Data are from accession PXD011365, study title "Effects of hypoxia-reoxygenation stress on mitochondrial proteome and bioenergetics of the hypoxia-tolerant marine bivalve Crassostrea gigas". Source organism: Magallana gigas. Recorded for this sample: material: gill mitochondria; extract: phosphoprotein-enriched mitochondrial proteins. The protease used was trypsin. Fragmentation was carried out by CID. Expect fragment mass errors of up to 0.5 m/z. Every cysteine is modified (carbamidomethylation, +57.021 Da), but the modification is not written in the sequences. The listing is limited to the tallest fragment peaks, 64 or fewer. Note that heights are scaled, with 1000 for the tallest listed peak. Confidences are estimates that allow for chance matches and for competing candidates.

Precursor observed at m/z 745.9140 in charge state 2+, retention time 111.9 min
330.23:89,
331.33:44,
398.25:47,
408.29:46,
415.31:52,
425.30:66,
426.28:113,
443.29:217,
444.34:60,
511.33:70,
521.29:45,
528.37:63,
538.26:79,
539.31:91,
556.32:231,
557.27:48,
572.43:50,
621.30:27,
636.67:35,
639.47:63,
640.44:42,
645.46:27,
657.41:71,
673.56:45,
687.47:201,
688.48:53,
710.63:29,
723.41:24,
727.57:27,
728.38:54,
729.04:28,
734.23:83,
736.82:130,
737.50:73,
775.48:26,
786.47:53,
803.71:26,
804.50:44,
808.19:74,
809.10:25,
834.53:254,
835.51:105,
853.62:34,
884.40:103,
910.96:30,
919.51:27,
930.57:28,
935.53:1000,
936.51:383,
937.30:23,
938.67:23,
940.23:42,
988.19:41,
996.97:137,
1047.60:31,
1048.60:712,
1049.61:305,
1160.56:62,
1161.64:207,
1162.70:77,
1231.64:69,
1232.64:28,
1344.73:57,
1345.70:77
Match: SGGQIITFDQLALK [secure]
Mods: none
Chemical formula: C67H111N17O21
Error: -0.4 ppm
Bond coverage: 11 of 13
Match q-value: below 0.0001
Residues whose order the peaks leave open: S1-G3
Peak identities: 935.53 y8, 1048.60 y9, 936.51 y8 M+1, 1049.61 y9 M+1, 834.53 y7, 556.32 b6, 443.29 b5, 1161.64 y10, 687.47 y6, 736.82 precursor-H2O++, 426.28 b5-NH3, 835.51 y7 M+1, 539.31 b6-NH3, 330.23 b4, 538.26 b6-H2O, 1162.70 y10 M+1, 657.41 b7, 1231.64 b12, 425.30 b5-H2O, 639.47 b7-H2O, 528.37 a6, 1160.56 b11, 444.34 y4, 1344.73 b13, 688.48 y6 M+1, 786.47 b8-H2O, 415.31 a5, 572.43 y5, 557.27 b6 M+1, 804.50 b8, 1047.60 b10, 1232.64 b12 M+1, 919.51 b9, 645.46 y11++